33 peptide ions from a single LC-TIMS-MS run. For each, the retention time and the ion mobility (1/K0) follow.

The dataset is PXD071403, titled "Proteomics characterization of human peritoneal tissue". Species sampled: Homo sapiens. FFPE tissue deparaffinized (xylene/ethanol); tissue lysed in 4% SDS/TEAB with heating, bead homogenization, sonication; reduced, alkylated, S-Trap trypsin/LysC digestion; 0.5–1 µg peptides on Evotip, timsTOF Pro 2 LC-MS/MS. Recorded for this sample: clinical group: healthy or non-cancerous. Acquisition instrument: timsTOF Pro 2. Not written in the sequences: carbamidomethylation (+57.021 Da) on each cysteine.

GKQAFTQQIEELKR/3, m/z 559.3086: 14.9 min, 1/K0 0.791
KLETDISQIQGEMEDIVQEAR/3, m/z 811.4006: 36.2 min, 1/K0 0.902
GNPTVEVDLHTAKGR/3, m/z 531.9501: 10.1 min, 1/K0 0.804
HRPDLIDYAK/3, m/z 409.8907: 11.1 min, 1/K0 0.753
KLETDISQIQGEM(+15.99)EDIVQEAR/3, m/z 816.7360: 27.2 min, 1/K0 0.939
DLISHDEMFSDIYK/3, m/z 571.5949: 29.0 min, 1/K0 0.784
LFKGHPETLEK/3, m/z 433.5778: 7.6 min, 1/K0 0.792
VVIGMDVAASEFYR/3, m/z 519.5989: 30.3 min, 1/K0 0.833
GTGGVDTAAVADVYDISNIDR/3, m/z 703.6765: 31.0 min, 1/K0 0.932
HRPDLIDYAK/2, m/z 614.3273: 11.1 min, 1/K0 0.890
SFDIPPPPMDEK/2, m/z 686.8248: 23.1 min, 1/K0 0.946
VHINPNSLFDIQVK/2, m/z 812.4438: 28.2 min, 1/K0 1.056
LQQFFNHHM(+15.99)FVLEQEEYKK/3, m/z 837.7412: 20.0 min, 1/K0 1.010
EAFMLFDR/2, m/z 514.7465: 29.5 min, 1/K0 0.815
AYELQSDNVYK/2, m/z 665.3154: 14.7 min, 1/K0 0.931
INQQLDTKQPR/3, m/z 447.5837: 6.4 min, 1/K0 0.770
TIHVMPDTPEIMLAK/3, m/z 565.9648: 25.3 min, 1/K0 0.815
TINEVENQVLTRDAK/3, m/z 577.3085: 16.9 min, 1/K0 0.828
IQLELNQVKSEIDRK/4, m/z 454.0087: 21.0 min, 1/K0 0.735
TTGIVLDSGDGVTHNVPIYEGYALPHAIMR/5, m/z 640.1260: 30.4 min, 1/K0 0.929
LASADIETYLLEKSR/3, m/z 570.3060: 28.3 min, 1/K0 0.843
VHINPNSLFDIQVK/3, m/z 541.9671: 28.2 min, 1/K0 0.833
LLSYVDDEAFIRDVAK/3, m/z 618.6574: 30.7 min, 1/K0 0.863
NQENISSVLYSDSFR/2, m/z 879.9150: 28.4 min, 1/K0 1.050
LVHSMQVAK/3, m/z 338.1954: 6.6 min, 1/K0 0.697
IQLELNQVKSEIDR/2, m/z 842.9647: 23.8 min, 1/K0 1.075
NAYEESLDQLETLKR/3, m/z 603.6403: 25.7 min, 1/K0 0.832
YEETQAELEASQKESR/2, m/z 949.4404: 9.5 min, 1/K0 1.097
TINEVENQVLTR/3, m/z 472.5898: 19.4 min, 1/K0 0.763
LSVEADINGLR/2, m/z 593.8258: 23.0 min, 1/K0 0.901
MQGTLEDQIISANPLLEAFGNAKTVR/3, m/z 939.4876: 37.8 min, 1/K0 0.970
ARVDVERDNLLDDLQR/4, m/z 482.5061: 22.1 min, 1/K0 0.764
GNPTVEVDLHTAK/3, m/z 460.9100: 12.1 min, 1/K0 0.766